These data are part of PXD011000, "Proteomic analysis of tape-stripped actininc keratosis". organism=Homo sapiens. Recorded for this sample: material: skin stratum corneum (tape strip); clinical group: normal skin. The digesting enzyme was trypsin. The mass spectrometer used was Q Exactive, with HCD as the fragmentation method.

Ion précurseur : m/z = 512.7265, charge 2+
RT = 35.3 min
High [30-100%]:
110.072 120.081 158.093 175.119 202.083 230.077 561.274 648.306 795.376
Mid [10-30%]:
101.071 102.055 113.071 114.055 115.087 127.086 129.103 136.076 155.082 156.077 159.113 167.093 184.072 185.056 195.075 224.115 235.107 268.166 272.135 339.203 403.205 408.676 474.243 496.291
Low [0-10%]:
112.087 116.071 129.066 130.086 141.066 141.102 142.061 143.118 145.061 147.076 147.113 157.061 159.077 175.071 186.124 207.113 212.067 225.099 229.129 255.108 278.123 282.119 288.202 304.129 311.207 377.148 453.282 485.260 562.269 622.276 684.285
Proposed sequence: (cam)-GDFSSANNR
Confidence: 70%
Fragment assignments:
ion	m/z
imm R-17	112.087
imm F	120.081
internal SA-18	141.066
internal SS-28	147.076
internal SS-18	157.061
y1-17	158.093
internal SA	159.077
internal SS	175.071
y1	175.119
a2	202.083
internal FS-28	207.113
b2-18	212.067
b2	230.077
internal FS	235.107
y2-17	272.135
b3	377.148
y3	403.205
y4	474.243
y5	561.274
y6	648.306
y7	795.376